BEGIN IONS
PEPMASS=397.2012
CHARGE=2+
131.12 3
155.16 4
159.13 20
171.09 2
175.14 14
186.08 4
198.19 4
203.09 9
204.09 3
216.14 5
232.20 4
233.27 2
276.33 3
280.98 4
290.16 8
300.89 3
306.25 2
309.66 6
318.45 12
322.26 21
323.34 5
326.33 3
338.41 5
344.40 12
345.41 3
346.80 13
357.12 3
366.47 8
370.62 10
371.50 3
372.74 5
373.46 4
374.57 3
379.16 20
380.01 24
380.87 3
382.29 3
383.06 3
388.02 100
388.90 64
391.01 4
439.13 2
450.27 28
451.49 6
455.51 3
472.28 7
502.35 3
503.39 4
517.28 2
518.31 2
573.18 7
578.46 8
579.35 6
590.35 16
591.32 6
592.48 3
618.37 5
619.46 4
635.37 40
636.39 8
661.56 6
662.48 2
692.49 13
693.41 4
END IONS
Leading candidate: TGGQQFR, probability 99%
Modified residues: none
Identified fragments: 131.12 = a2; 159.13 = b2; 175.14 = y1; 198.19 = b3-H2O; 216.14 = b3; 318.45 = y5²⁺; 322.26 = y2; 346.80 = y6²⁺; 388.02 = parent-H2O²⁺; 450.27 = y3; 472.28 = b5; 578.46 = y4; 618.37 = y5-NH3; 635.37 = y5; 636.39 = y5 M+1; 692.49 = y6; 693.41 = y6 M+1

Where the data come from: The study's record names Bathymodiolus thermophilus and Bathymodiolus azoricus. Sample conditions: material: gill tissue. Peptides were generated by digestion with trypsin. MS2 resolution: low (0.5 m/z tolerance).